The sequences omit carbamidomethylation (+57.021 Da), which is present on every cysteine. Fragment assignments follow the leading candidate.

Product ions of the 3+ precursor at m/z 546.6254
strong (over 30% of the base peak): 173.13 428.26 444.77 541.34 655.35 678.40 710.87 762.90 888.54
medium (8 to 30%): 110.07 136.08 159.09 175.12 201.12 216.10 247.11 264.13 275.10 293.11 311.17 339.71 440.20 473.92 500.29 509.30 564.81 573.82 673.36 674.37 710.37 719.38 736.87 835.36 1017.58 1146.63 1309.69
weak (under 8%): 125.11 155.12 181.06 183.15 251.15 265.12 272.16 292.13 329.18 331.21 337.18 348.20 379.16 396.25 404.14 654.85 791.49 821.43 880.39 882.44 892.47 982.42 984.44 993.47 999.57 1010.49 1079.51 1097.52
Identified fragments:
y1 175.12
y3 331.21
y4 428.26
y5 541.34
y6 678.40
y6(2+) 339.71
y7 791.49
y7(2+) 396.25
y8 888.54
y8(2+) 444.77
y9 1017.58
y9(2+) 509.30
y10 1146.63
y10(2+) 573.82
y11 1309.69
y11(2+) 655.35
y12(2+) 719.38
y13(2+) 762.90
b2 201.12
b3 329.18
b9 1097.52
y9-H2O 999.57
y9-H2O(2+) 500.29
y10-H2O(2+) 564.81
y12-H2O(2+) 710.37
y12-NH3(2+) 710.87
b3-H2O 311.17
b9-H2O 1079.51
a2 173.13
internal SQ 216.10
internal LH 251.15
internal QY-CO 264.13
internal YQ(+0.98)-CO 265.12
internal QY 292.13
internal YQ(+0.98) 293.11
internal PLH 348.20
internal SQY 379.16
imm. H 110.07
imm. Y 136.08
Proposed sequence: LSQYQ(+0.98)EPLHLPGVR, high, 99%
Calculated monoisotopic mass: 1636.8573 Da
Precursor error: -1.8 ppm
Bonds covered: 12 of 13
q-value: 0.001
Protein match: Propionyl-CoA carboxylase alpha chain, mitochondrial (PCCA, P05165)
Location: 417-430

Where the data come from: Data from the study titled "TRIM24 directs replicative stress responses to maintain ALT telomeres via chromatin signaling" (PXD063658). Taxon: Homo sapiens. The sample: material: cells; extract: streptavidin pull-down of biotinylated proteins. Proteolysis: trypsin. Mass spectrometer: Orbitrap Fusion Lumos. Fragmentation method: HCD.